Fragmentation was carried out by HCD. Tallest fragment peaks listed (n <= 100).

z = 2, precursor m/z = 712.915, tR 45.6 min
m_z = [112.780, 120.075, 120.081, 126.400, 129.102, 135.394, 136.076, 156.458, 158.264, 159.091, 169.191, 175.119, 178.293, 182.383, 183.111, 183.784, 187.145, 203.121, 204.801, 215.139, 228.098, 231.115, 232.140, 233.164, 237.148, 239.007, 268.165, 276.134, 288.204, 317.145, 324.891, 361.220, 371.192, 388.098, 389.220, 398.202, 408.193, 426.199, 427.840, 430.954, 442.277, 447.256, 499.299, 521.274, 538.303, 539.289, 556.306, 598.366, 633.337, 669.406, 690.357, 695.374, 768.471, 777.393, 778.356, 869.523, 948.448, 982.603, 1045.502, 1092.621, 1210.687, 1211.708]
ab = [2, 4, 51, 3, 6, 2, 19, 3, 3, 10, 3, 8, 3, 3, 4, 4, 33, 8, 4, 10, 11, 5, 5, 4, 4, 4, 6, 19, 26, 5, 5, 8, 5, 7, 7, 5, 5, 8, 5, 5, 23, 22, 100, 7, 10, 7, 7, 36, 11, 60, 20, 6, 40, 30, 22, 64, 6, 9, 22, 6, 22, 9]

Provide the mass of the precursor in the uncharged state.
The calculation (m/z − 1.00728) × 2 returns 1423.815 Da.

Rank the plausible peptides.
1. TLGGNLTVAVGPLGR (prob. 0.99)

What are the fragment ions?
mz,ion
175.119,y1 +R
232.140,y2 +G
442.277,y4 +PL
499.299,y5 +G
598.366,y6 +V
669.406,y7 +A
768.471,y8 +V
869.523,y9 +T
982.603,y10 +L
1210.687,y13 +GGN
215.139,b2 +TL
556.306,b6
426.199,b5-NH3
538.303,b6-H2O
539.289,b6-NH3
187.145,a2
268.165,internal GPL

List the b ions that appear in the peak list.
b2 and b6.

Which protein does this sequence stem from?
SH3 domain-containing YSC84-like protein 1 (SH3YL1, Q96HL8), residues 121 to 135.

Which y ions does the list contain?
y1, y2, y4, y5, y6, y7, y8, y9, y10 and y13.